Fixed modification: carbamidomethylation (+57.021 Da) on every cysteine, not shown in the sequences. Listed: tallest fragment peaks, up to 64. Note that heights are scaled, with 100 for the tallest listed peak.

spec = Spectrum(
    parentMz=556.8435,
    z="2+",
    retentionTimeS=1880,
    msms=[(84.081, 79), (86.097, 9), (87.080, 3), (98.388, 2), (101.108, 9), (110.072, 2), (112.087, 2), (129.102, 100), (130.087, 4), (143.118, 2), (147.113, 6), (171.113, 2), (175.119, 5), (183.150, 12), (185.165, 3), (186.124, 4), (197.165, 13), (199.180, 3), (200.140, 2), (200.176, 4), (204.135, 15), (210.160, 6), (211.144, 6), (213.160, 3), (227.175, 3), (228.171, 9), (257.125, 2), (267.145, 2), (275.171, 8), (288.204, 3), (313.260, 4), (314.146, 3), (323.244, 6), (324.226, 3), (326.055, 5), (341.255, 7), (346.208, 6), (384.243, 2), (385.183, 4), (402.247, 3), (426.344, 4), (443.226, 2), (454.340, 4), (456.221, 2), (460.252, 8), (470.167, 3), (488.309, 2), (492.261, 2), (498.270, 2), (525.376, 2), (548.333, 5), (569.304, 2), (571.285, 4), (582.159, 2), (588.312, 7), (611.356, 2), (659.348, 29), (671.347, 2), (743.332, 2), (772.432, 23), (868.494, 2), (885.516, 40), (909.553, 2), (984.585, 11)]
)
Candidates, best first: {"KVLLAQNAAGK": "99%"}
Molecular formula: C49H89N15O14 | Monoisotopic mass: 1111.6713 Da | Bonds covered: 10 of 10 | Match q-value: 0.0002 | Taxon: Segatella baroniae
Fragment assignments:
84.081,immonium K-NH3
86.097,immonium L/I
101.108,a1
129.102,y1-H2O
130.087,y1-NH3
147.113,y1
185.165,internal VL-CO
186.124,y2-H2O
199.180,internal LL-CO
200.176,a2
204.135,y2
210.160,b2-H2O
211.144,b2-NH3
213.160,internal VL
227.175,internal LL
228.171,b2
257.125,internal NAA
275.171,y3
313.260,a3
314.146,internal AQN
323.244,b3-H2O
324.226,b3-NH3
341.255,b3
346.208,y4
384.243,b7^2
385.183,internal AQNA
426.344,a4
443.226,y5-NH3
454.340,b4
460.252,y5
525.376,b5
548.333,precursor-NH3^2
571.285,y6-NH3
588.312,y6
659.348,y7
772.432,y8
868.494,y9-NH3
885.516,y9
909.553,b9
984.585,y10

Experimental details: Source species: Segatella baroniae B14. Protein extraction, SDS-PAGE, in-gel tryptic digest, STAGE tips; nano-LC (C18, 110 min gradient) on Q Exactive HF-X, label-free quantification with MaxQuant. The sample was digested using trypsin. Frag. method: HCD.